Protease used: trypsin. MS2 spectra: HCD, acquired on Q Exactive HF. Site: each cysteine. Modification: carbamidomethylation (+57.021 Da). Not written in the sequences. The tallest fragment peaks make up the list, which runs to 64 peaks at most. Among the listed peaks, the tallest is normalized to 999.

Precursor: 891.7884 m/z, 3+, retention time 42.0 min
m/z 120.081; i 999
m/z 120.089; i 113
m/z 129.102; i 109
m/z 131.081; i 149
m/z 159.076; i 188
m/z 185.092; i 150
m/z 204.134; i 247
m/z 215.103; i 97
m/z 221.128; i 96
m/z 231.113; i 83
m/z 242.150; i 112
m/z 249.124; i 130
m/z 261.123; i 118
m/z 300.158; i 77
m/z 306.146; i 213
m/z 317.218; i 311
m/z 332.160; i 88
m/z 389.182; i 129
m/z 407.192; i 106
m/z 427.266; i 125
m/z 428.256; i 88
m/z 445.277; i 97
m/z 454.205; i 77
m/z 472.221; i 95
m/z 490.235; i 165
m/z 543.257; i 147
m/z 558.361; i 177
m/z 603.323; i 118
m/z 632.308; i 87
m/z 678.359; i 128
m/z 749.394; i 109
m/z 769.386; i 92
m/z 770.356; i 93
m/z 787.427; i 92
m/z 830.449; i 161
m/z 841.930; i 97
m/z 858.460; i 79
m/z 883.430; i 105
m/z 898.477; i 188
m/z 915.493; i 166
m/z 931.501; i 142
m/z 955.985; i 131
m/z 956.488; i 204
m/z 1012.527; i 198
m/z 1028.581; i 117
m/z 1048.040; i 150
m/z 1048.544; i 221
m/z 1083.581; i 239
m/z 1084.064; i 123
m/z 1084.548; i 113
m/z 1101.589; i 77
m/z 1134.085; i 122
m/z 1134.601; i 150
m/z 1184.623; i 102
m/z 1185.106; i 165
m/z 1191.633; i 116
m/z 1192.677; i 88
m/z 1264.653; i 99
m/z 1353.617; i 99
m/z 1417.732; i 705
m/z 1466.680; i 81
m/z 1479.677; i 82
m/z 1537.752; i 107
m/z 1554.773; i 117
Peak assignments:
120.081: imm(F)
129.102: y1-H2O
131.081: a2
159.076: b2
204.134: y2
221.128: int(FT-CO)
231.113: int(FT-H2O)
242.150: int(IQ)
249.124: int(FT)
300.158: int(AID)
306.146: b3
317.218: y3
389.182: b4-H2O
407.192: b4
427.266: y4-H2O
428.256: y4-NH3
445.277: y4
490.235: b5-H2O
558.361: y5
632.308: b7-H2O
769.386: y14-NH3++
787.427: y7
841.930: y16++
858.460: y8
898.477: y17++
915.493: y9
955.985: y18++
956.488: y18++ isotope
1012.527: y19++
1028.581: y10
1048.040: y20++
1048.544: b11
1083.581: y21++
1134.085: y22++
1184.623: y23++
1191.633: y11
1417.732: y13
1537.752: y14-NH3
1554.773: y14
Proposed sequence: SAFTTAAIDLGAHPEYLGANDIQLGK
Confidence: 0.99
Mods: none
Theoretical neutral mass: 2672.3446 Da
Error: -0.5 ppm
Share of listed intensity explained: 71%
Backbone bonds with an ion: 21 of 25
Neutral mass: 2672.343 Da
Order not fixed by the main ion series: S1-A2, P14-E15, N20-D21, G25-K26